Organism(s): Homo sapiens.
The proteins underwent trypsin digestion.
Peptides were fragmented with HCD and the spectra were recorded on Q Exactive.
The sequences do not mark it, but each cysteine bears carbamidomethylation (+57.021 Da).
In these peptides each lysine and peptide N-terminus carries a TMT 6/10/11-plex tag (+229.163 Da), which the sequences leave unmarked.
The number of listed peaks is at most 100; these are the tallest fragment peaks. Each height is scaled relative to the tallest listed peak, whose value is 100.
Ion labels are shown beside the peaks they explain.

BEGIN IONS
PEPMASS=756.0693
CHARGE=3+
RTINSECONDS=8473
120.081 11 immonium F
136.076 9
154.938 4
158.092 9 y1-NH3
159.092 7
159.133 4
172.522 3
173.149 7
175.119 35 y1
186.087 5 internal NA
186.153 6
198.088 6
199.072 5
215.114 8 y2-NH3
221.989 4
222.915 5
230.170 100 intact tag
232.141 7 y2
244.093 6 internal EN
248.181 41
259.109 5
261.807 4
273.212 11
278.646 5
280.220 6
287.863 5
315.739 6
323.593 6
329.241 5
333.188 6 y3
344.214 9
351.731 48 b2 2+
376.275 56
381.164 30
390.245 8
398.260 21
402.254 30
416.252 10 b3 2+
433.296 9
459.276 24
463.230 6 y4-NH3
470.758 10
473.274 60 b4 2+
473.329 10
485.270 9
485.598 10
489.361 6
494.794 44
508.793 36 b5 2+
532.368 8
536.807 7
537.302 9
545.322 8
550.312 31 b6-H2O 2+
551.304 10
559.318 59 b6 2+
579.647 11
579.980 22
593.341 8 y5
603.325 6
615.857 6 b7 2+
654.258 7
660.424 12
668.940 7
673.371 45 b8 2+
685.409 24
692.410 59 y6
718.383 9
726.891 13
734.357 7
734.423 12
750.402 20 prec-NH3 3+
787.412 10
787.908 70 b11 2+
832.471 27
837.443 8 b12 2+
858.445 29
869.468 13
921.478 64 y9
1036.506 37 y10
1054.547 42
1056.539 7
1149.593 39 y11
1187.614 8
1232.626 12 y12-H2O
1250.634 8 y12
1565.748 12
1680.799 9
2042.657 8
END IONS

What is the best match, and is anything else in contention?
KDENATLDGGDVLFTGR - 90%